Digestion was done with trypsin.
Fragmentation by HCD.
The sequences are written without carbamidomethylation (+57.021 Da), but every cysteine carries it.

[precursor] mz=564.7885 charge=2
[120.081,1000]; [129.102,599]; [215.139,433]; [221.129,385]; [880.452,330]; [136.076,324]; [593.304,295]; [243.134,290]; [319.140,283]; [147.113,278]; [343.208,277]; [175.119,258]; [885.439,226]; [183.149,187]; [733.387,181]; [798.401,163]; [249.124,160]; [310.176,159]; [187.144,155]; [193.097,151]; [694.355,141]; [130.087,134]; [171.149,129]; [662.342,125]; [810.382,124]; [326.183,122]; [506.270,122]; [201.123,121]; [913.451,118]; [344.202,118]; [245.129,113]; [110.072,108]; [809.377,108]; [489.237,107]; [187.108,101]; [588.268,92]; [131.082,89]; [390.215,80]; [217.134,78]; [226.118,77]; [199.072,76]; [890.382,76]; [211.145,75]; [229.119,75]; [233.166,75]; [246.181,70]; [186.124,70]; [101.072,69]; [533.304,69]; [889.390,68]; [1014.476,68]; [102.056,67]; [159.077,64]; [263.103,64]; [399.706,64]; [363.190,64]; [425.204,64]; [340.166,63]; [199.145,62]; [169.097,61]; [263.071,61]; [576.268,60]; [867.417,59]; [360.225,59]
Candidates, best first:
1) TFFAETVASR | highly likely, 95%
PTMs: none; Molecular formula: C51H77N13O16; Mass error: +1.2 ppm; Bonds covered: 6 of 9; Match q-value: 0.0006; Termini: one end was not made by the enzyme; Residues the ladder does not order: T1-F2, T6-A8
Ions assigned:
m/z 102.056: imm. E
m/z 120.081: imm. F
m/z 175.119: y1
m/z 221.129: a2
m/z 245.129: y2-NH3
m/z 249.124: b2
m/z 533.304: y5
m/z 662.342: y6
m/z 733.387: y7
m/z 867.417: b8
m/z 880.452: y8
Likely co-fragmented peptide: LESPLYDYK, 2+, precursor 564.28. Ions: y1 147.113, b2 243.134, y2 310.176, y3 425.204, y4 588.268, y6 798.401, y7 885.439, y8 1014.476